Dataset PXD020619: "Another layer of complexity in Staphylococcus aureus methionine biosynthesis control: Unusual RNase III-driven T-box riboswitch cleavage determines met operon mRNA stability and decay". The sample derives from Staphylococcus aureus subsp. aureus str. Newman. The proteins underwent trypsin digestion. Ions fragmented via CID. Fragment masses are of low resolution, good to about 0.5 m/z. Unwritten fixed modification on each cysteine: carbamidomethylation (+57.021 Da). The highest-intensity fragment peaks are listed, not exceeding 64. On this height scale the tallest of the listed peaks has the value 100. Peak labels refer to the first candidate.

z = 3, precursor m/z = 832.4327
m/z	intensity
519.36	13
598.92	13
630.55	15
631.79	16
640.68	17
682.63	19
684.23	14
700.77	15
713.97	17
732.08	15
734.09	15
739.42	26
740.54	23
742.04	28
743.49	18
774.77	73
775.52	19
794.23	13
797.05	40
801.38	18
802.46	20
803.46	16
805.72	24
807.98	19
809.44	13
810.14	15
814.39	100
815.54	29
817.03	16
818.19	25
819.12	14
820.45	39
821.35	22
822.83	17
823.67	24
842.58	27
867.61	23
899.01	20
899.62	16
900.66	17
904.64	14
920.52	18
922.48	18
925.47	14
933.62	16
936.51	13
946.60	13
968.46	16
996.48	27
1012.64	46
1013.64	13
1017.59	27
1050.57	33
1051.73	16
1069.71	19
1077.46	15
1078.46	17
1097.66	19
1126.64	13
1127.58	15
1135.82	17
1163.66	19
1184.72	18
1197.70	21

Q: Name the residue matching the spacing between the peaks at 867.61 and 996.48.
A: Observed difference: 128.87. Matching residue: glutamate (E). Residue mass: 129.04.

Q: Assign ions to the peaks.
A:
713.97  y13++
739.42  y7
743.49  b6
842.58  b7
867.61  y8
899.62  b8
933.62  y18++
936.51  b17++
996.48  y9
1012.64  b9
1013.64  b9 iso1
1069.71  b10
1097.66  y10
1135.82  b21++
1184.72  y11
1197.70  b11

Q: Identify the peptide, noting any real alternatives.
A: K[Label:13C(6)15N(2)]GYCLLVGIGQNSTEQDADVIAK[Label:13C(6)15N(2)]
Probability: 99%